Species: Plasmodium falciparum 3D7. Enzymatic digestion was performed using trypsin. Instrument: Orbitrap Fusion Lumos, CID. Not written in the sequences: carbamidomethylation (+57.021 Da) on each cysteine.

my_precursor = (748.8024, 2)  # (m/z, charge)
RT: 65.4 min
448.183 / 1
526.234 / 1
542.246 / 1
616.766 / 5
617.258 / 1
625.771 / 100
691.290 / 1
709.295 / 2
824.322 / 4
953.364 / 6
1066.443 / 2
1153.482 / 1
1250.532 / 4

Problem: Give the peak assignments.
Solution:
y_3 +YEH: 448.183
y_5 +NF: 709.295
y_6 +D: 824.322
y_7 +E: 953.364
y_8 +L: 1066.443
y_9 +S: 1153.482
y_10 +P: 1250.532
y_10 2+: 625.771
y_11 2+ +M: 691.290
y_10-H2O 2+: 616.766
y_10-NH3 2+: 617.258
b_5-H2O: 526.234
internal PSLED: 542.246

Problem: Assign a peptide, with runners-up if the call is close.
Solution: DMPSLEDNFYEH
Confidence in the match: almost certain

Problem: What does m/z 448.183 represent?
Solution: What appears at m/z 448.183 is y_3, namely the last 3 residues (YEH), charge 1+.